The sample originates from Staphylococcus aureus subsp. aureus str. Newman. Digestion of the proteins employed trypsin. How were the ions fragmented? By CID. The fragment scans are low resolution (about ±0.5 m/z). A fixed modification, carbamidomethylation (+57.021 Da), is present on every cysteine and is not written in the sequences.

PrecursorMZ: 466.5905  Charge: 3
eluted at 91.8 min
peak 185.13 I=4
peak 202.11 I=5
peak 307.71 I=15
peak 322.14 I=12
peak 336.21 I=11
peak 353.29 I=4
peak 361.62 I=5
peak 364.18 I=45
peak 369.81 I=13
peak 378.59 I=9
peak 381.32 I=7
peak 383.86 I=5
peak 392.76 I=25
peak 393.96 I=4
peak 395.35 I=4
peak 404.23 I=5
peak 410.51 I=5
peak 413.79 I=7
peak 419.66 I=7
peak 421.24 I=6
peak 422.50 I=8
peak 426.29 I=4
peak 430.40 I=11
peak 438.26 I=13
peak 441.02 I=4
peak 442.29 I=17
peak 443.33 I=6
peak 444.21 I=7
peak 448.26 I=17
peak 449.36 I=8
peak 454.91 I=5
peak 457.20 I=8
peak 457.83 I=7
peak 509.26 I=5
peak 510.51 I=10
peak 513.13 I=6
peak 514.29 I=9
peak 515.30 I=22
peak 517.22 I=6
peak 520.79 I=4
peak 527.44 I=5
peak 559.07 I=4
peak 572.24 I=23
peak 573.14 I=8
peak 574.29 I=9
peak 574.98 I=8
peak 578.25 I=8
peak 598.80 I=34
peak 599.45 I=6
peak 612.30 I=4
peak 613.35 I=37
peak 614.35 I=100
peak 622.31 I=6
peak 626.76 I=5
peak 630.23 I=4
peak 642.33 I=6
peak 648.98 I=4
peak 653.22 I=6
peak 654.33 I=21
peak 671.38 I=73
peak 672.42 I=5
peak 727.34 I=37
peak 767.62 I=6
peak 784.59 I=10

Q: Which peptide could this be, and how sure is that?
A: {"TANIGDVIVCTVK(+8.01)": "very high, 99%"}

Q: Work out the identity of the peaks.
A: y5++ at 307.71, b7++ at 336.21, y6++ at 364.18, b8++ at 392.76, y7++ at 413.79, b9++ at 442.29, b5+ at 457.20, y4+ at 515.30, b6+ at 572.24, b6+ iso1 at 573.14, y11++ at 613.35, y5+ at 614.35, b12++ at 622.31, y12++ at 648.98, b7-NH3+ at 654.33, b7+ at 671.38, b7+ iso1 at 672.42, y6+ at 727.34

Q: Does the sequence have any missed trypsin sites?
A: Zero.

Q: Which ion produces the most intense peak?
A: m/z 614.35 corresponds to y5+, i.e. the last 5 residues (VCTVK), charge 1+.

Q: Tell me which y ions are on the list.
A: y4, y5, y6, y7, y11 and y12.